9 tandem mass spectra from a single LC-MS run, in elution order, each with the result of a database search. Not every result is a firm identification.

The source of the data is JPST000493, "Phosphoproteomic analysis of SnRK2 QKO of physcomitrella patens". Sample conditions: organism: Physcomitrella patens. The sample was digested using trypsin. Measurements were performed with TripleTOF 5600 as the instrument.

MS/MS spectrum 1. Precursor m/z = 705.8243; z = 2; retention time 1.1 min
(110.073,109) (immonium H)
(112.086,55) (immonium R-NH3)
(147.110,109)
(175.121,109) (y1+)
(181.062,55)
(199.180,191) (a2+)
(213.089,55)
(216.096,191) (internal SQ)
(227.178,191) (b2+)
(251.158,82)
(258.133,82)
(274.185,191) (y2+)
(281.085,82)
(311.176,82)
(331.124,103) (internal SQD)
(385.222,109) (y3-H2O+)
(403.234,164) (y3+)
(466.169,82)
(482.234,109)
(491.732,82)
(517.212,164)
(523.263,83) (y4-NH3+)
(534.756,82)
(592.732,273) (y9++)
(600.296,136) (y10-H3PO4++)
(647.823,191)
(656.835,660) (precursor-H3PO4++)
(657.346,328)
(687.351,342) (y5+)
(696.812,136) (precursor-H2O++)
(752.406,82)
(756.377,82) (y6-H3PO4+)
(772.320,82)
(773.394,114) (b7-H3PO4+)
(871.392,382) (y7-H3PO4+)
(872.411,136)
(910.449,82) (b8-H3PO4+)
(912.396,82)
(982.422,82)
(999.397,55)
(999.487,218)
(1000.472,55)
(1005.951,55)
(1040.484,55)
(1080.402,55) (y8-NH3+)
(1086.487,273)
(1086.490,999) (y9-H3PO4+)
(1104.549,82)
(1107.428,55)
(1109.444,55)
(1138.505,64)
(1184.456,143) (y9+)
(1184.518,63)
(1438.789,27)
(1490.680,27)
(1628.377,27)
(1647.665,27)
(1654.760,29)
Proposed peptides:
1. LLSQDS[+79.9663]FHEVR | high, 99%

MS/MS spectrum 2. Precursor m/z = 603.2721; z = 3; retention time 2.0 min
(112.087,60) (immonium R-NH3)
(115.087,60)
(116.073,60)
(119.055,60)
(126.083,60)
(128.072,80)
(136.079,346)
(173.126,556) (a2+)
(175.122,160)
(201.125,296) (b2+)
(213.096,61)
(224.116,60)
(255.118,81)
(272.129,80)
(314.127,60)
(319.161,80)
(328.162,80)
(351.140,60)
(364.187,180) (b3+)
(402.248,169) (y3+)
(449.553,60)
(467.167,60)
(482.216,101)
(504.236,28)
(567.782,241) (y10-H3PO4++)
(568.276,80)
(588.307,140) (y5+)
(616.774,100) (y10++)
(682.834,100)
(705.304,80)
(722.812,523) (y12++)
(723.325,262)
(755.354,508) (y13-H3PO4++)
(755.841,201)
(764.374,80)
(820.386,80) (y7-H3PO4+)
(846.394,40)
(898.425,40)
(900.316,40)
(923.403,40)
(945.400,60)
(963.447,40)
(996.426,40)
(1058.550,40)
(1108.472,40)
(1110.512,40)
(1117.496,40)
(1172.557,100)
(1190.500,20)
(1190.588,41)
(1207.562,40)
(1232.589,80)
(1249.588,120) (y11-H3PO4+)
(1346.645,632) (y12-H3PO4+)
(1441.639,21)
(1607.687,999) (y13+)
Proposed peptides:
1. TVYPDTGRYS[+79.9663]GELNR | fairly high, 85%
2. TVYPDT[+79.9663]GRYSGELNR | very low, 10%

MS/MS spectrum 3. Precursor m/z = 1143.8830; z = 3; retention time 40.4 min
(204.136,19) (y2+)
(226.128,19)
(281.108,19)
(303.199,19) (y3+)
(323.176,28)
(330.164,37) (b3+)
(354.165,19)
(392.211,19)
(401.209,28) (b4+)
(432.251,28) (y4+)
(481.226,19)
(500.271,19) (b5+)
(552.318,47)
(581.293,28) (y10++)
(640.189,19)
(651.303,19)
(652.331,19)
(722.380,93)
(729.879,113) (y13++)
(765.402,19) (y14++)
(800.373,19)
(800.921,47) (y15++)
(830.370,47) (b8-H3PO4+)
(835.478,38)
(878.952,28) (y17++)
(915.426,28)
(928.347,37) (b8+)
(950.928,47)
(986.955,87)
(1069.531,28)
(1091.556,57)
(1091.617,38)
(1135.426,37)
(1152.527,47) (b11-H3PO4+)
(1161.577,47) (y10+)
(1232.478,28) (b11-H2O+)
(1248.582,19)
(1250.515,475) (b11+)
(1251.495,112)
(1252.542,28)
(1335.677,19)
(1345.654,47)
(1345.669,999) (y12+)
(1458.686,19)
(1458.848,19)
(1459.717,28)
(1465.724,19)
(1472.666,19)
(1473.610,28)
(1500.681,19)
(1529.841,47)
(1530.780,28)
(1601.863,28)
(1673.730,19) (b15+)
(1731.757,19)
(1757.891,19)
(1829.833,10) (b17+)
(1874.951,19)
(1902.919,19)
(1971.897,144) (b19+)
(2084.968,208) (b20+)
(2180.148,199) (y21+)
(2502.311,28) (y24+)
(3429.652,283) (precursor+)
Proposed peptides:
1. SLEAVM[+15.9949]NS[+79.9663]PPQPPTQGVAALPSPEELFNEVGK | fairly high, 90%

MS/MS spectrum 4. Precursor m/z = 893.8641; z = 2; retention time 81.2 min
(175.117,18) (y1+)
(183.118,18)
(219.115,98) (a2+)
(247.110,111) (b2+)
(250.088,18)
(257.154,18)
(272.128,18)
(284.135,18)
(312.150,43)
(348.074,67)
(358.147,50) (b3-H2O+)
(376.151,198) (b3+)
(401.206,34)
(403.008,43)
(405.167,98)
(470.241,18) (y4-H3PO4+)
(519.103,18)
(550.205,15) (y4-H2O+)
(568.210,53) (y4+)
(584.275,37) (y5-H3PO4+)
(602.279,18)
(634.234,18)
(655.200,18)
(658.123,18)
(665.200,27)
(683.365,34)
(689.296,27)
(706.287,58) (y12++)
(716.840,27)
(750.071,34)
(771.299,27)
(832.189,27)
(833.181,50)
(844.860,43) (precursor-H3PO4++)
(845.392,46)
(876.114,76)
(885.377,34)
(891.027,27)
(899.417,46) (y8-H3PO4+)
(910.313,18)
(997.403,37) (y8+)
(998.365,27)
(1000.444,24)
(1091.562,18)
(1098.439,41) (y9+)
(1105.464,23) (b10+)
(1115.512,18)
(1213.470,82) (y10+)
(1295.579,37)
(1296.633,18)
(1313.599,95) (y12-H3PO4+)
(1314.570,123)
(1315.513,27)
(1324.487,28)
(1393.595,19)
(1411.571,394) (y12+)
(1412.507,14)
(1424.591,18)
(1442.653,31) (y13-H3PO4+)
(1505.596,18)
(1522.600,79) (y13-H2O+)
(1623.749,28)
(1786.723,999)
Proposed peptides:
1. M[+15.9949]VEPTDTSEVNS[+79.9663]PER | high, 99%

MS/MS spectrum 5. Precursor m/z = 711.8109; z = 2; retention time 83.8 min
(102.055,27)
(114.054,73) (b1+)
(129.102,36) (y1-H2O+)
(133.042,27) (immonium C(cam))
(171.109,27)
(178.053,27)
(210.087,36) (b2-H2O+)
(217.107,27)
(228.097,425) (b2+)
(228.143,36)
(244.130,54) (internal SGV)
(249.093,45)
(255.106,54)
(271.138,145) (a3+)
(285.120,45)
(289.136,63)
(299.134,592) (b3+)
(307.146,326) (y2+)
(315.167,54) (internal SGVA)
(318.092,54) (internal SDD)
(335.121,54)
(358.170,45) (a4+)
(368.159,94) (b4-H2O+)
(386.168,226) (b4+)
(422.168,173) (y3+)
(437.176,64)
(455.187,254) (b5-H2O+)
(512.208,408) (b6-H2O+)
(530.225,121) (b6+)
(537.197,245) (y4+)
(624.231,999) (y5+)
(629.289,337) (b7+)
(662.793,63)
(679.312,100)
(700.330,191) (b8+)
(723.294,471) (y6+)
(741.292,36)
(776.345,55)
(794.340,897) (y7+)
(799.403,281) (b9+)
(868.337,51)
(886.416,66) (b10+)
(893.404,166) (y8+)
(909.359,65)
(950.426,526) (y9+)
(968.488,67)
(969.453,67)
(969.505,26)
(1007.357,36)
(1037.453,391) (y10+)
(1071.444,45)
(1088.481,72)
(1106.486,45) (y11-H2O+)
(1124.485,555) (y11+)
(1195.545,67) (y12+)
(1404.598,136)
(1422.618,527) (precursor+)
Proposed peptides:
1. [+42.0106]-ANASSGVAVSDDC[+57.0215]K | high, 99%

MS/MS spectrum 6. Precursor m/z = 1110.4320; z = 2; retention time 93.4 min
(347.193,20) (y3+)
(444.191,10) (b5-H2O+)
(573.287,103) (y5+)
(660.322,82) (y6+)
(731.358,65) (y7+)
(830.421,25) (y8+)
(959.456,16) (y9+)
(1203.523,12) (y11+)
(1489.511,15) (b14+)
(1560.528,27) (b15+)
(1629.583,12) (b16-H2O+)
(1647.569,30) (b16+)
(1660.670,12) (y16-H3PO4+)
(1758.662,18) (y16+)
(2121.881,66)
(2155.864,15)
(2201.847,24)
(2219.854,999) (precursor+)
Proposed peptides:
1. M[+15.9949]VGSAGS[+79.9663]ESDDEEVASPEAEK | low, 50%
2. M[+15.9949]VGSAGSES[+79.9663]DDEEVASPEAEK | very low, 35%

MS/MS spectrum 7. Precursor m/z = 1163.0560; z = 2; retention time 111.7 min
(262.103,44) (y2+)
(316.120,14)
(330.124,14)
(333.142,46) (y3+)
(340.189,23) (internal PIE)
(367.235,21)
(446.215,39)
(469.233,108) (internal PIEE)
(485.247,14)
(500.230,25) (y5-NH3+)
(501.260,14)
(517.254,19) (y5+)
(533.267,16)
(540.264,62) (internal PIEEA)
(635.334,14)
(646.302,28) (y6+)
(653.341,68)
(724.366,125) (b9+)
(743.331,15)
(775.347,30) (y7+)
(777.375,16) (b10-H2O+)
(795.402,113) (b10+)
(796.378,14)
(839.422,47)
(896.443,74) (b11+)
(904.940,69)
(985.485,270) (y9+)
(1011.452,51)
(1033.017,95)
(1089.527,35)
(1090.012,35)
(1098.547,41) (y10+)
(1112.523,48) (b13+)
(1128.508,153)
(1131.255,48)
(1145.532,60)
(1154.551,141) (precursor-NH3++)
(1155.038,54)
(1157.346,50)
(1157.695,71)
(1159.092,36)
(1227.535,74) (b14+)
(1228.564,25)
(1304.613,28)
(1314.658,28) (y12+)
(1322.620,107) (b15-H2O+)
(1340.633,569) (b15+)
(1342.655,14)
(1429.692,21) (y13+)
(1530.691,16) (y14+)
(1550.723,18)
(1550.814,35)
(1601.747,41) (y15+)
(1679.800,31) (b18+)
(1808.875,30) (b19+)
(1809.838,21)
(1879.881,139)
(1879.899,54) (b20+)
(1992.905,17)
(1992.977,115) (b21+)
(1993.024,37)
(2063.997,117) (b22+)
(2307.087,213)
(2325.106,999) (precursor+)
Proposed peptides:
1. VSSGPGPAAATDTDLPIEEALANE | high, 99%

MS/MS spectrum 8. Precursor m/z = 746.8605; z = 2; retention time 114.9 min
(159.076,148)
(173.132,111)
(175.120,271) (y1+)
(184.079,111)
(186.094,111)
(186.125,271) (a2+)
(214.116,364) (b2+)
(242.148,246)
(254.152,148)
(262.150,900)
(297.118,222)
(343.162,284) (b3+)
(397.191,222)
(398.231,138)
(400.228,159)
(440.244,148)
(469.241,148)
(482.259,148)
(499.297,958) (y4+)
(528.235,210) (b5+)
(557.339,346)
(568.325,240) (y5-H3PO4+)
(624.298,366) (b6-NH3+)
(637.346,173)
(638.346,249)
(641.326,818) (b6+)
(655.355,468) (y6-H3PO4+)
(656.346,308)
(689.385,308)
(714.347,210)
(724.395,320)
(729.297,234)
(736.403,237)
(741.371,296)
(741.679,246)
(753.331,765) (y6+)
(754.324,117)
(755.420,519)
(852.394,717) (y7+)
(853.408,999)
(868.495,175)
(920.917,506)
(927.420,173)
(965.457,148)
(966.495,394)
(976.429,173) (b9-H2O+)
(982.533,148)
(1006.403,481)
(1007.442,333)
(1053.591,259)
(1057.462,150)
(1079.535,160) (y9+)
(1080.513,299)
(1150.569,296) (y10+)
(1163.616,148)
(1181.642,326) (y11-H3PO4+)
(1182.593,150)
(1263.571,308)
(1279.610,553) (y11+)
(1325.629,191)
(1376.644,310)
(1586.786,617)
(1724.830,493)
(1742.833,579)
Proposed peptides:
1. NVEANIVSS[+79.9663]PVQR | fairly high, 95%

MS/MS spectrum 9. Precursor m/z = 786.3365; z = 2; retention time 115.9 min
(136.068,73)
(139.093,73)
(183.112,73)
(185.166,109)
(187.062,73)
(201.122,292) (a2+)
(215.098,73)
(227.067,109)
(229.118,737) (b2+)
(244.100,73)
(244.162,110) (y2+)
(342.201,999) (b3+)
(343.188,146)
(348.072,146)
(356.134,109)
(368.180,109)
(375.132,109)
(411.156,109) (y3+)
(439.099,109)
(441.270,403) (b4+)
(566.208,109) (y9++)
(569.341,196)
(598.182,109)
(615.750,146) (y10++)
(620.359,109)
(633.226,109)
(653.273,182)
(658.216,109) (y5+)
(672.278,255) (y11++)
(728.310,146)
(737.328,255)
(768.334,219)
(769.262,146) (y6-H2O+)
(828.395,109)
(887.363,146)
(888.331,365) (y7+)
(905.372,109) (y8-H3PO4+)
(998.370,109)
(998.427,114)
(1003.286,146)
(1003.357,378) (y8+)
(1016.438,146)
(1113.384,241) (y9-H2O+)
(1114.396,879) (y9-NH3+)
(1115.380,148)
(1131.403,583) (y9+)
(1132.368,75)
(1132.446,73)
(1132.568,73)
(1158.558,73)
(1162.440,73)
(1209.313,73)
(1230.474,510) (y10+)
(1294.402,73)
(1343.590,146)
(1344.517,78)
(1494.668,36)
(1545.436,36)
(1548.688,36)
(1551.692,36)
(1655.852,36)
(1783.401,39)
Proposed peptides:
1. DILVQDTEC[+57.0215]SS[+79.9663]PK | fairly high, 95%
2. DILVQDTEC[+57.0215]S[+79.9663]SPK | very low, 5%